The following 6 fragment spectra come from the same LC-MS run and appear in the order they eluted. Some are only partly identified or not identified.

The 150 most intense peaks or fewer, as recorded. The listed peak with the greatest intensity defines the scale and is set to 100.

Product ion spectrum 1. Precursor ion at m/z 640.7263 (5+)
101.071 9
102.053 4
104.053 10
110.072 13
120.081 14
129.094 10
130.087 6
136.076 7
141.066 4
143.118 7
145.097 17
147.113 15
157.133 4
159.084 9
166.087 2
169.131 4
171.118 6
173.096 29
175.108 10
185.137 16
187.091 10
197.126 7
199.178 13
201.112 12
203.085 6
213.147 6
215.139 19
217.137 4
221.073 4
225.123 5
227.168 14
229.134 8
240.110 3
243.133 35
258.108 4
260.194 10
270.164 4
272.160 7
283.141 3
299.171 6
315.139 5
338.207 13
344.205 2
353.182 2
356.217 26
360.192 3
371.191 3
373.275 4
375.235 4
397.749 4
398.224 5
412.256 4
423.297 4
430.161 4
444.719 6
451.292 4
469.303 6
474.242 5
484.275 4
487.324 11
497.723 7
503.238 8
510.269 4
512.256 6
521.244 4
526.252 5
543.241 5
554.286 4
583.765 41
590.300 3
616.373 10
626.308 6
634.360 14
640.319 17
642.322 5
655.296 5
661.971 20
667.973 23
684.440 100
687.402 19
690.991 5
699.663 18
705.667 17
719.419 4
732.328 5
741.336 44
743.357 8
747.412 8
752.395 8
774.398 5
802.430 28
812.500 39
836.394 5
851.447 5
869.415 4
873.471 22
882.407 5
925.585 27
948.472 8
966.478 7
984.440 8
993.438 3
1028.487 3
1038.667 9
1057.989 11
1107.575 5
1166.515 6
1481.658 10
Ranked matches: {"TAVIDHHNYDISDPGQHTLIVADAENLLK": 0.99}
Modifications: none; Molecular formula: C140H219N39O47; Theoretical neutral mass: 3198.5946 Da; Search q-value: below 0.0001
Peak assignments: imm. Q (101.071) | imm. H (110.072) | y1-17 (130.087) | imm. Y (136.076) | a2 (145.097) | y1 (147.113) | internal ADA (258.108) | y2 (260.194) | b3 (272.160) | internal PGQ (283.141) | y6^2 (344.205) | y3 (373.275) | b8^2 (444.719) | y4 (487.324) | internal IDHH (503.238) | internal PGQHT (521.244) | b9^2 (526.252) | b10^2 (583.765) | y5 (616.373) | b18^3 (667.973) | y6 (687.402) | b19^3 (705.667) | b13-18^2 (732.328) | b13^2 (741.336) | b20^3 (743.357) | b7 (774.398) | y7 (802.430) | y8 (873.471) | b16^2 (882.407) | b19^2 (1057.989) | b10 (1166.515) | b13 (1481.658)
Likely co-fragmented peptide: ELLLQPVIISR, 2+, precursor 640.90. Ions: b2 (243.133) | b3 (356.217) | y3 (375.235) | b4 (469.303) | y6 (684.440) | y7 (812.500) | y8 (925.585) | y9 (1038.667)

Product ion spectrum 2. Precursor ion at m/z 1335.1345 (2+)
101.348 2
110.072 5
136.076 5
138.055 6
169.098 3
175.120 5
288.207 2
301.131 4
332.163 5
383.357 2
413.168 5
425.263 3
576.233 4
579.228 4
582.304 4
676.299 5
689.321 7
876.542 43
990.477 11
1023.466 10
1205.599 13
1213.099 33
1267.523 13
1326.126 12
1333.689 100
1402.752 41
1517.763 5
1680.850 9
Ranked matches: {"EDPAYLHYYDPAGGEDPLGAIHLR": 0.90}
Modifications: none; Molecular formula: C121H173N31O38; Theoretical neutral mass: 2668.2558 Da; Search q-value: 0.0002
Peak assignments: imm. H (110.072) | imm. Y (136.076) | internal PA (169.098) | y1 (175.120) | y2 (288.207) | internal HY (301.131) | internal PAY (332.163) | b4 (413.168) | y3 (425.263) | b5 (576.233) | internal PAYLH (582.304) | b6 (689.321) | y8 (876.542) | y22^2 (1213.099) | b10 (1267.523) | precursor-18^2 (1326.126) | y14 (1402.752) | y15 (1517.763) | y16 (1680.850)

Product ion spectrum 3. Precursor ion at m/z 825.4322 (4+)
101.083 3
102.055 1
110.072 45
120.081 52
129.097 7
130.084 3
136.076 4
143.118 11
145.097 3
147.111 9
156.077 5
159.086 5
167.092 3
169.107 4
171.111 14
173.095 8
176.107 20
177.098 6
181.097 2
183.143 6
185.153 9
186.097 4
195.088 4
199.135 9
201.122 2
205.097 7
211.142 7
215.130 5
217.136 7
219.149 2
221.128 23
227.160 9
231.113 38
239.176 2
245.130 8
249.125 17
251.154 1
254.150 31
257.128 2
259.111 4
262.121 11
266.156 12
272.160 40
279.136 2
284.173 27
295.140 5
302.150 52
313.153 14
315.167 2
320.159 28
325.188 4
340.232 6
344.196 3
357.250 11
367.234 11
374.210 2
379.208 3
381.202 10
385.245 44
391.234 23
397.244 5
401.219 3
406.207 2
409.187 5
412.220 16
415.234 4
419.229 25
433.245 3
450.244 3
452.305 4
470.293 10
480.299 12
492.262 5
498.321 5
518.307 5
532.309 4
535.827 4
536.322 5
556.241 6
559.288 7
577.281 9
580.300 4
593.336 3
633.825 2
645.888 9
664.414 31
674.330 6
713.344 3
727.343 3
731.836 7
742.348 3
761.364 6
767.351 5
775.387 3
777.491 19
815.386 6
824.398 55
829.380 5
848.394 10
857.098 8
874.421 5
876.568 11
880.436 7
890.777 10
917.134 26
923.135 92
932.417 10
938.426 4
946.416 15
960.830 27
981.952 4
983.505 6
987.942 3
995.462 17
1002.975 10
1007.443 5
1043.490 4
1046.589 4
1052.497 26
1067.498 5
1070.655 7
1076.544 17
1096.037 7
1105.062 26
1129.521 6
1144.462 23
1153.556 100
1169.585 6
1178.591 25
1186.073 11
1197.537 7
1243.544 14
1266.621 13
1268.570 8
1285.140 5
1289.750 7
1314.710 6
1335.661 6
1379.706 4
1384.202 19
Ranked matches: {"FTAVIPTNVFGPHDNFNIEDGHVLPGLIHK": 0.99}
Modifications: none; Molecular formula: C153H228N40O42; Theoretical neutral mass: 3297.6935 Da; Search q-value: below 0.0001
Peak assignments: imm. E (102.055) | imm. H (110.072) | imm. F (120.081) | y1-17 (130.084) | internal AV-28 (143.118) | y1 (147.111) | internal GH-28 (167.092) | internal AV (171.111) | internal GH (195.088) | y3^2 (199.135) | internal IP (211.142) | a2 (221.128) | b2-18 (231.113) | b2 (249.125) | internal TAV-18 (254.150) | internal TAV (272.160) | y2 (284.173) | b3-18 (302.150) | internal TNV (315.167) | b3 (320.159) | internal VLPG (367.234) | internal TAVI (385.245) | a4 (391.234) | b4-18 (401.219) | internal PTNV (412.220) | b4 (419.229) | internal PGLIH (518.307) | b5 (532.309) | y10^2 (535.827) | internal PTNVF (559.288) | y11^2 (593.336) | y6 (664.414) | y7 (777.491) | y23^3 (857.098) | y8 (876.568) | y24^3 (890.777) | y25^3 (923.135) | y26^3 (960.830) | y10 (1070.655) | y19^2 (1076.544) | y20-18^2 (1096.037) | y20^2 (1105.062) | y21-18^2 (1169.585) | y21^2 (1178.591) | y23^2 (1285.140) | y12 (1314.710) | y24^2 (1335.661) | y25^2 (1384.202)
Likely co-fragmented peptide: GFGFVC[Methylthio]FSSPEEATK, 2+, precursor 826.36. Ions: b2 (205.097) | b4 (409.187) | y5 (577.281) | y6 (674.330) | y7 (761.364) | y8 (848.394) | y9 (995.462) | y10 (1144.462)

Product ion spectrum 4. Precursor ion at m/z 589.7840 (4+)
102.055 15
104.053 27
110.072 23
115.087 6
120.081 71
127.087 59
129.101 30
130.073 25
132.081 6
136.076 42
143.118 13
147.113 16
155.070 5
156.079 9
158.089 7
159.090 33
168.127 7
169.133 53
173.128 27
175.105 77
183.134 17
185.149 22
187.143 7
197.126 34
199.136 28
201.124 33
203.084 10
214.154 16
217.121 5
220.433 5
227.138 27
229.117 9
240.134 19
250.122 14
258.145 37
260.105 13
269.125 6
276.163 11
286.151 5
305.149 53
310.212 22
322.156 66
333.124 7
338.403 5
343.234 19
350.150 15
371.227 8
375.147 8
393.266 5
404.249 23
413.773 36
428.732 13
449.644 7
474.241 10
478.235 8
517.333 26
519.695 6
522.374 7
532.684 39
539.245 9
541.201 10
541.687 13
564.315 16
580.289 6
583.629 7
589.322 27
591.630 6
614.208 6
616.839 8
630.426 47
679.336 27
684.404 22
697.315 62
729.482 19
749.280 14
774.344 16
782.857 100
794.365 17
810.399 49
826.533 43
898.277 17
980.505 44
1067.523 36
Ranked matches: {"WYPEVC[Methylthio]HHC[Methylthio]PSVPVLLVGTK": 0.90}
Modifications: methylthio (MMTS) blocking on C6 and methylthio (MMTS) blocking on C9; Molecular formula: C107H162N26O26S4; Theoretical neutral mass: 2355.1036 Da; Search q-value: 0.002
Peak assignments: imm. E (102.055) | imm. H (110.072) | y1-18 (129.101) | imm. Y (136.076) | y1 (147.113) | imm. W (159.090) | internal VGT-18 (240.134) | internal VGT (258.145) | internal PVL (310.212) | a2 (322.156) | b2 (350.150) | internal LVGT (371.227) | y4 (404.249) | y8^2 (413.773) | y17^4 (478.235) | y5 (517.333) | y7 (729.482) | internal PEVC[Methylthio]HH (749.280) | y8 (826.533)

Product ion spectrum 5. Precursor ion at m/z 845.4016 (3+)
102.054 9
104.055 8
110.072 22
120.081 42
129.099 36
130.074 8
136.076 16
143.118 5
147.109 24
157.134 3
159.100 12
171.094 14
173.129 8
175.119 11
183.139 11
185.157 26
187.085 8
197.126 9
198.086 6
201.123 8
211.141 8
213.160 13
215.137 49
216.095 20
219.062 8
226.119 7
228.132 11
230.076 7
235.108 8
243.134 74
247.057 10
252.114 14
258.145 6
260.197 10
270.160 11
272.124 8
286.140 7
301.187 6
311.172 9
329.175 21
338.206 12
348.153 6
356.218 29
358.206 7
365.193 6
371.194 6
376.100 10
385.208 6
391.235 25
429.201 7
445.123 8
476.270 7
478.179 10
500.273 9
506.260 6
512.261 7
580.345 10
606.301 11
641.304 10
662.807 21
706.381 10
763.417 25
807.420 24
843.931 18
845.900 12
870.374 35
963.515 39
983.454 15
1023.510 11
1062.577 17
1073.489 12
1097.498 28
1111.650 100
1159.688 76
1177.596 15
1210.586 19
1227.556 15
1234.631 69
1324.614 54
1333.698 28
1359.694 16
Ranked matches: {"HNLFEDNLNLPC[Methylthio]ESVSSLTDLK": 0.99}
Modifications: methylthio (MMTS) blocking on C12; Molecular formula: C108H172N28O38S2; Theoretical neutral mass: 2533.1829 Da; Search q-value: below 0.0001
Peak assignments: imm. E (102.054) | imm. H (110.072) | imm. F (120.081) | y2 (260.197) | b3 (365.193) | internal PC[Methylthio]E (376.100) | y4 (476.270) | b4 (512.261) | b5 (641.304) | y12^2 (662.807) | y7 (763.417) | b7 (870.374) | b8 (983.454) | b9 (1097.498) | b10 (1210.586) | y11 (1227.556) | y12 (1324.614)

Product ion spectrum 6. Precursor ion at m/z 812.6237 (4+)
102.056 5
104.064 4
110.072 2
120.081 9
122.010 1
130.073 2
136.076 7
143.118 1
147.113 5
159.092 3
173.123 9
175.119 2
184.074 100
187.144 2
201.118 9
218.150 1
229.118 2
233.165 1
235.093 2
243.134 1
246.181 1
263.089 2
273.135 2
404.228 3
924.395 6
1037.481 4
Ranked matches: {"SLLDLFLDMEAATGQEVDLC[Methylthio]LEC[Methylthio]IEWAK": 0.60}
Peak assignments: imm. E (102.056) | imm. F (120.081) | y1 (147.113) | imm. W (159.092) | y2 (218.150) | y3 (404.228) | y7 (924.395) | y8 (1037.481)

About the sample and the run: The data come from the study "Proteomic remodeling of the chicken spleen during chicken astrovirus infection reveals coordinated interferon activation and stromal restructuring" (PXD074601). Species: Gallus gallus. The study asks how chicken astrovirus infection, linked to white chick syndrome, changes the spleen proteome. Twenty-one-day-old specific-pathogen-free White Leghorn chickens were orally infected with the virus or given PBS, and spleens taken 4 days later were compared by label-free quantitative proteomics and integrated with earlier RNA-seq data. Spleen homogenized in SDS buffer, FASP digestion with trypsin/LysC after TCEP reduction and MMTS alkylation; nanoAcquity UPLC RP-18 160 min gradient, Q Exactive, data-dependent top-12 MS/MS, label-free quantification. The sample: strain: specific-pathogen-free White Leghorn; material: spleen; time: 4 days post-infection. enzyme=trypsin. Which instrument? Q Exactive.